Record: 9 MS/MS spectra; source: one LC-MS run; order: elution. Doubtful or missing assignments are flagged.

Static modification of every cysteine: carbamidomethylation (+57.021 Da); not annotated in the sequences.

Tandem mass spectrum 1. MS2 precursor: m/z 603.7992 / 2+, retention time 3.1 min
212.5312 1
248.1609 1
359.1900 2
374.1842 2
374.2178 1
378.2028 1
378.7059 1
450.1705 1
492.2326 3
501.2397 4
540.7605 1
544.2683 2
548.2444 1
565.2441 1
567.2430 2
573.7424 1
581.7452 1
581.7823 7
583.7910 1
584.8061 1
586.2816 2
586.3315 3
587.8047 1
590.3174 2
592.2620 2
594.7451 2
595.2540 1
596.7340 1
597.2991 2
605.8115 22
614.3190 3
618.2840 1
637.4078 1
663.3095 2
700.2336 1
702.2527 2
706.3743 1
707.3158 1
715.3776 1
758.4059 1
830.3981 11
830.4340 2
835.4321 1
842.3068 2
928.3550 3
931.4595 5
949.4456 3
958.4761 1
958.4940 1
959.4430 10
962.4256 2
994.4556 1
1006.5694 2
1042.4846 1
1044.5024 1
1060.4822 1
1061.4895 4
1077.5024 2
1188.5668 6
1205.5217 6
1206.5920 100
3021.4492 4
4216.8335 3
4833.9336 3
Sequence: TRDQITDETK (good)
Peak identities: 248.1609 y2, 359.1900 y3-H2O, 492.2326 y4, 501.2397 b4, 544.2683 y9-H2O 2+, 586.3315 a5, 597.2991 b5-NH3, 614.3190 b5, 706.3743 y6, 715.3776 b6, 830.3981 b7, 949.4456 y8, 959.4430 b8, 1042.4846 b9-H2O, 1060.4822 b9, 1206.5920 prec

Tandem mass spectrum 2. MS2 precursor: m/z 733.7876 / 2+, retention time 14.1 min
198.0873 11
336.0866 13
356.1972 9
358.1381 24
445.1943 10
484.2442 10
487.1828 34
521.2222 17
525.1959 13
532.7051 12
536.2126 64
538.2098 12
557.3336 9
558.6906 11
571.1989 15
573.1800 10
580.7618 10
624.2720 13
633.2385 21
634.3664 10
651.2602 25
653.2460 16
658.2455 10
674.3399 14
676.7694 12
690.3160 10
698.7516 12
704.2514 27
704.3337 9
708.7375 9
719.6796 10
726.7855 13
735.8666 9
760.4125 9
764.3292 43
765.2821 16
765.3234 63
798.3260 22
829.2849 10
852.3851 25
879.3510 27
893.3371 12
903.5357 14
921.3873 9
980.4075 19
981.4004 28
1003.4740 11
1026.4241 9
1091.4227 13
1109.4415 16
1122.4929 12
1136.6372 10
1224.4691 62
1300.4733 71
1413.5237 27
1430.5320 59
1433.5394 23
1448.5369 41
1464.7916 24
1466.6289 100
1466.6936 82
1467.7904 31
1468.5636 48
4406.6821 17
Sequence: no confident match

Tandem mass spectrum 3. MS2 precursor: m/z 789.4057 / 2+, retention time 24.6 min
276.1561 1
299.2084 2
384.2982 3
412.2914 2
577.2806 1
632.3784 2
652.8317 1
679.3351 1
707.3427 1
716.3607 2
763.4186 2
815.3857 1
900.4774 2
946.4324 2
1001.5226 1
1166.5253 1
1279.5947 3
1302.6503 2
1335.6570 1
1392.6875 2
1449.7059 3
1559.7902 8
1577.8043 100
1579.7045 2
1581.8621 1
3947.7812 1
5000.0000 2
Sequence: KGIIAYM[Oxidation]HTAAEEK (fair) or KGIIAYM[Oxidation]HATAEEK (speculative)
Peak identities, assuming the first: 276.1561 y2, 299.2084 b3, 384.2982 a4, 412.2914 b4, 707.3427 b13-H2O 2+, 716.3607 b13 2+, 1166.5253 y10, 1279.5947 y11, 1302.6503 b12, 1392.6875 y12, 1449.7059 y13, 1577.8043 prec

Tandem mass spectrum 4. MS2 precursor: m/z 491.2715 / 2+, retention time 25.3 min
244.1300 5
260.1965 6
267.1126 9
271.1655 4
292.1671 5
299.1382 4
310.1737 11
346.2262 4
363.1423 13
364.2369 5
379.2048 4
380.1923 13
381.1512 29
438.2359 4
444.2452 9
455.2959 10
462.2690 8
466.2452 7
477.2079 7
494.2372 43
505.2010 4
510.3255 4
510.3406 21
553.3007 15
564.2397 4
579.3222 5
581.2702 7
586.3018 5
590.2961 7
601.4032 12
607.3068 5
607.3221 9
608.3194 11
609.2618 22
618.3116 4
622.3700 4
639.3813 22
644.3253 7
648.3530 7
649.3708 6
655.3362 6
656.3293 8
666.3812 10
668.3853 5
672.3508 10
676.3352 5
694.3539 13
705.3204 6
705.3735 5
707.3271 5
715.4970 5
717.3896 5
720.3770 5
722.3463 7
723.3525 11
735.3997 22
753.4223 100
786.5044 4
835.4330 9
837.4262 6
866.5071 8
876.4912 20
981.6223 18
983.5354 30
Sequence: DLNEHLIK (firm)
Peak identities: 260.1965 y2, 363.1423 internal NEH-H2O, 364.2369 internal HLI, 380.1923 internal EHL, 381.1512 internal NEH, 494.2372 internal LNEH, 510.3406 y4, 581.2702 a5, 609.2618 b5, 639.3813 y5, 694.3539 a6, 705.3204 b6-NH3, 722.3463 b6, 753.4223 y6, 835.4330 b7, 866.5071 y7

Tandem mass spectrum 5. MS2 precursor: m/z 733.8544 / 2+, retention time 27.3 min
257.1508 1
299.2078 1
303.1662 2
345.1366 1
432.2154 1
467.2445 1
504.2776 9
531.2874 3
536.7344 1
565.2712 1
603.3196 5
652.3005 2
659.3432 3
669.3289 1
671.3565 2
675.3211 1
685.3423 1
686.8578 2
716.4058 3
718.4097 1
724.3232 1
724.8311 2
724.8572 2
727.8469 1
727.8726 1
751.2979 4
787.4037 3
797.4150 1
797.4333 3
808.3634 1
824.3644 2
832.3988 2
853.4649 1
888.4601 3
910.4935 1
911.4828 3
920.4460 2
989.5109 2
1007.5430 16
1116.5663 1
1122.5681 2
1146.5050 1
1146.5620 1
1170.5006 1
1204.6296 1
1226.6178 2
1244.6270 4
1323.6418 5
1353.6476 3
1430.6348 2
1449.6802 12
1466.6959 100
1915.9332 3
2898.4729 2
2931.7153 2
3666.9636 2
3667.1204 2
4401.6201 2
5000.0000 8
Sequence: [Acetyl]-STNDPGHINNLDK (good)
Peak identities: 504.2776 y9 2+, 603.3196 y5, 652.3005 b12-NH3 2+, 669.3289 y12 2+, 716.4058 y6, 724.8572 prec-H2O 2+, 751.2979 b7, 853.4649 y7, 910.4935 y8, 989.5109 y9-H2O, 1007.5430 y9, 1122.5681 y10

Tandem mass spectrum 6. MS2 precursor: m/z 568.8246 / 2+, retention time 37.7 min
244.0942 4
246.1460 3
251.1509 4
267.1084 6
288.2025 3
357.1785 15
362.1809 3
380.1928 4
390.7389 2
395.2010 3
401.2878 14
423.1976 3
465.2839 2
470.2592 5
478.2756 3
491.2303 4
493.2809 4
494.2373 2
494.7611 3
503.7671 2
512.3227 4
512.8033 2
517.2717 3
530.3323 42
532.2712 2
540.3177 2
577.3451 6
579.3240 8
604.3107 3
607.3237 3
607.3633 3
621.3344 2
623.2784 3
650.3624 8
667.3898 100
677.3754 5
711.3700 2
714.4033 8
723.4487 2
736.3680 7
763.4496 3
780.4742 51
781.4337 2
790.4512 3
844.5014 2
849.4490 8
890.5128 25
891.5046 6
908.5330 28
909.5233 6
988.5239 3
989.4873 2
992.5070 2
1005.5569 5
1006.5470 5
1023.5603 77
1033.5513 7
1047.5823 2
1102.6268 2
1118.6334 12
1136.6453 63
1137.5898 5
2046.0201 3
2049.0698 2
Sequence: IDQLHELIR (firm)
Peak identities: 244.0942 internal DQ, 251.1509 internal LH, 267.1084 internal HE, 288.2025 y2, 357.1785 b3, 362.1809 internal LHE-H2O, 380.1928 internal LHE, 390.7389 y6 2+, 401.2878 y3, 470.2592 b4, 493.2809 internal LHEL, 494.2373 internal DQLH, 503.7671 y8-NH3 2+, 512.3227 y4-H2O, 530.3323 y4, 579.3240 a5, 607.3237 b5, 650.3624 y5-NH3, 667.3898 y5, 736.3680 b6, 763.4496 y6-NH3, 780.4742 y6, 849.4490 b7, 890.5128 y7-H2O, 891.5046 y7-NH3, 908.5330 y7, 1005.5569 y8-H2O, 1006.5470 y8-NH3, 1023.5603 y8, 1136.6453 prec

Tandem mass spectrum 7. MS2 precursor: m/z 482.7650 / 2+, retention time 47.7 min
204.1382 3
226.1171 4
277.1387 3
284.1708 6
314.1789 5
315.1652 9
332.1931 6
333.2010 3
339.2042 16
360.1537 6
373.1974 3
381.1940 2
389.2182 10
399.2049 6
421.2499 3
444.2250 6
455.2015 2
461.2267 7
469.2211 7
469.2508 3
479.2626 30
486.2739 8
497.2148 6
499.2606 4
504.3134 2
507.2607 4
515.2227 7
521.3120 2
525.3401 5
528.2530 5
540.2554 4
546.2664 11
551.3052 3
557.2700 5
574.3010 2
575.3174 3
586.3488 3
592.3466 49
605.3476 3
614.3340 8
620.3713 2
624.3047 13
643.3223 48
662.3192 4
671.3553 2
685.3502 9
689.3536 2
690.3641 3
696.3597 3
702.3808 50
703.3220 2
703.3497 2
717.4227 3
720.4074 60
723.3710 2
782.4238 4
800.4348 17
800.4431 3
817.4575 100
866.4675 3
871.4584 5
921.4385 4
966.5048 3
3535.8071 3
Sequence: FPQLFQGK (firm)
Peak identities: 204.1382 y2, 226.1171 internal PQ, 315.1652 y3-NH3, 332.1931 y3, 339.2042 internal PQL, 389.2182 internal QLF, 469.2508 b4-NH3, 479.2626 y4, 486.2739 b4, 575.3174 y5-NH3, 592.3466 y5, 614.3340 internal PQLFQ, 671.3553 internal PQLFQG, 720.4074 y6, 800.4348 y7-NH3, 817.4575 y7

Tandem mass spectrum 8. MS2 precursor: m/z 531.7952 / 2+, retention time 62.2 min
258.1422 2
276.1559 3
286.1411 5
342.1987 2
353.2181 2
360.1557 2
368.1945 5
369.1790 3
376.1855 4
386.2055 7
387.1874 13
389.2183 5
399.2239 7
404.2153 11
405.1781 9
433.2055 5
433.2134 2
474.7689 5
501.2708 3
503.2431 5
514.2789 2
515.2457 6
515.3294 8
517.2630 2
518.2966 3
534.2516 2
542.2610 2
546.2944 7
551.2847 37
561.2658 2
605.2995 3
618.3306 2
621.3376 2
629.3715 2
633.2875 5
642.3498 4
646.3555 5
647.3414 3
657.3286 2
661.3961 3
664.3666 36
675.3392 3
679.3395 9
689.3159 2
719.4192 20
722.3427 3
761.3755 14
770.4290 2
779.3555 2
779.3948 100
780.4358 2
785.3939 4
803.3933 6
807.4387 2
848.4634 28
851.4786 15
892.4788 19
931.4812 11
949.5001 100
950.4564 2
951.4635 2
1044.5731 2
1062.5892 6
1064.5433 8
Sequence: IGIDLFQEK (firm)
Peak identities: 258.1422 y2-H2O, 276.1559 y2, 286.1411 internal GID, 376.1855 internal DLF, 386.2055 y3-H2O, 387.1874 y3-NH3, 389.2183 internal LFQ, 399.2239 b4, 404.2153 y3, 405.1781 internal FQE, 534.2516 y4-NH3, 551.2847 y4, 646.3555 y5-H2O, 647.3414 y5-NH3, 664.3666 y5, 779.3948 y6, 892.4788 y7, 931.4812 y8-H2O, 949.5001 y8, 1062.5892 prec

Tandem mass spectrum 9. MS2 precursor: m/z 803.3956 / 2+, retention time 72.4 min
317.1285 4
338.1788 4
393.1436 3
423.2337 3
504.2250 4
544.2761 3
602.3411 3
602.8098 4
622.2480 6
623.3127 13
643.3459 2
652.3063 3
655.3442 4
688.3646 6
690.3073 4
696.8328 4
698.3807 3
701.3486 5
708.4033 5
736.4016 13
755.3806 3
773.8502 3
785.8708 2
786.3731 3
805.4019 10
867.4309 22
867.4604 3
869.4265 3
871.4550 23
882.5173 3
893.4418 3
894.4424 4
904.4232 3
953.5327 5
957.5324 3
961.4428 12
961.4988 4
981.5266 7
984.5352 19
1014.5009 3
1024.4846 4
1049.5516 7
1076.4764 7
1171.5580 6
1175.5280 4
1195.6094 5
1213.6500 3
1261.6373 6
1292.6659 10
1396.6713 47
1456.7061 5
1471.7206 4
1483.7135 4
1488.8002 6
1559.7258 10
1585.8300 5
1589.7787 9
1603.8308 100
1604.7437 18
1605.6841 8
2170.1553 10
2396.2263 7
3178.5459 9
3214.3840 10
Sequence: DYNQTLGIDYYLK (fair)
Peak identities: 393.1436 b3, 622.2480 b5, 655.3442 y11-H2O 2+, 701.3486 y5, 871.4550 y7, 984.5352 y8, 1213.6500 y10
Apparently also in the isolation window: DLIGSHLPVFGEYR, 2+, precursor 801.92. Ions: 623.3127 b6, 736.4016 b7, 867.4309 y7, 1261.6373 y11

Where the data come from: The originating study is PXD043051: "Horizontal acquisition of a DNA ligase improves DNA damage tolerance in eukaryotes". Organism of origin: Adineta vaga. enzyme=trypsin. Acquired on timsTOF Pro.